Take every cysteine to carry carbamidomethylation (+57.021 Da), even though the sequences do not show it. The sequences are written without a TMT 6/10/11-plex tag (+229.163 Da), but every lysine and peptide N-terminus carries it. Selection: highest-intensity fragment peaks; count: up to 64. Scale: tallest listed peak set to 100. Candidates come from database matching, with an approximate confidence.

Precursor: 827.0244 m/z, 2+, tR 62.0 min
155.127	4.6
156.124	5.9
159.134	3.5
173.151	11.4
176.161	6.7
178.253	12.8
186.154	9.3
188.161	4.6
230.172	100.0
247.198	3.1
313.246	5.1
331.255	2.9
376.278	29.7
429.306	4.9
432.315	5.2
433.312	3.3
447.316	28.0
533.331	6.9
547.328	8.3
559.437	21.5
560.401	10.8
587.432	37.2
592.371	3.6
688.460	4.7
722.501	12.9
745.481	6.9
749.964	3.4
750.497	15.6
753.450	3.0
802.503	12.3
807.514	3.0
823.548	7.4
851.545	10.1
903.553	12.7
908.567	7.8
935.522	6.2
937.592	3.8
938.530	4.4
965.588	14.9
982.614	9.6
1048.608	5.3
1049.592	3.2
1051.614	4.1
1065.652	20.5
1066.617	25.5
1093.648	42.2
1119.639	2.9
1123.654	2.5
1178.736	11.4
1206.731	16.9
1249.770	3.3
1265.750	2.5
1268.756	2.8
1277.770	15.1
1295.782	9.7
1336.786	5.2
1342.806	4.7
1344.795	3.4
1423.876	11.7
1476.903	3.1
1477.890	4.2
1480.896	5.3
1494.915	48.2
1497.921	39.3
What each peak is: 376.278 = y1 +K; 447.316 = y2 +A; 560.401 = y3 +I; 688.460 = y4 +Q; 745.481 = y5 +G; 802.503 = y6 +G; 903.553 = y7 +T; 1066.617 = y8 +Y; 587.432 = b1 +K; 750.497 = b2 +Y; 851.545 = b3 +T; 908.567 = b4 +G; 965.588 = b5 +G; 1093.648 = b6 +Q; 547.328 = b6 2+; 1206.731 = b7 +I; 1277.770 = b8 +A; 429.306 = y2-H2O; 1048.608 = y8-H2O; 1049.592 = y8-NH3; 559.437 = a1; 722.501 = a2; 823.548 = a3; 937.592 = a5; 1065.652 = a6; 1178.736 = a7; 1249.770 = a8; 230.172 = whole tag
Suggested sequence: KYTGGQIAK
Reliability: high
Modified residues: only the fixed ones
Chemical formula: C67[13C]12H132N15[15N]3O19
Precursor error: +6.8 ppm
Share of listed intensity explained: 65%
Bonds covered: 8 of 8
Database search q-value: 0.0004
Species: Desulfitobacterium hafniense

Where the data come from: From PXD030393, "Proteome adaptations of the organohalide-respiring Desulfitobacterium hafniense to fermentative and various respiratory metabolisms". Organism of origin: Desulfitobacterium hafniense DCB-2. Recorded for this sample: strain: DCB-2; material: cells; extract: OFF-Gel peptide fraction; fraction: 12. Proteins were digested with trypsin. Note that the data were acquired on Orbitrap Fusion Lumos with HCD fragmentation.